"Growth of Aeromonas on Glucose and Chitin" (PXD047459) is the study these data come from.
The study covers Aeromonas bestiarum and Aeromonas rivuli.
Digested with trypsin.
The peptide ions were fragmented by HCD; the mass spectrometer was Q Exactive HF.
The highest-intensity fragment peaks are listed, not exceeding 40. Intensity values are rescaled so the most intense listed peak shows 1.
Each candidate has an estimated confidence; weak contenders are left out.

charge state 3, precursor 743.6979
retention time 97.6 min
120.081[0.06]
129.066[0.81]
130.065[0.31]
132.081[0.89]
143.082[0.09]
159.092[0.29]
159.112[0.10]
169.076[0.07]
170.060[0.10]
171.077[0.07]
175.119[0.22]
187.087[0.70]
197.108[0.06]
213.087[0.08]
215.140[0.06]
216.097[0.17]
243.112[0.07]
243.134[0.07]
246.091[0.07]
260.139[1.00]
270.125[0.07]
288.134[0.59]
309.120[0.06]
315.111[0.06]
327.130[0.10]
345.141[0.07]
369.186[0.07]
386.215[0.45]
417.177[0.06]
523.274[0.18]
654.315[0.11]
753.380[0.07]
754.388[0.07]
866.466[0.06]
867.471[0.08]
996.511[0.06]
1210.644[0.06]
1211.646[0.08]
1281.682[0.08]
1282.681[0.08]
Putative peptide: TWETNMSVATLELVMHPNR
Confidence: highly likely
Mods: none
Error: +0.0 ppm
Explained intensity: 48%
Cleavages seen: 8 of 18
Peak labels: 159.092 immonium W, 175.119 y1, 215.140 internal-TL, 216.097 internal-TN, 243.134 internal-LE, 246.091 internal-NM, 260.139 a2, 270.125 b2-H2O, 288.134 b2, 327.130 internal-ETN-H2O, 345.141 internal-ETN, 369.186 y3-NH3, 386.215 y3, 417.177 b3, 523.274 y4, 654.315 y5, 753.380 y6, 866.466 y7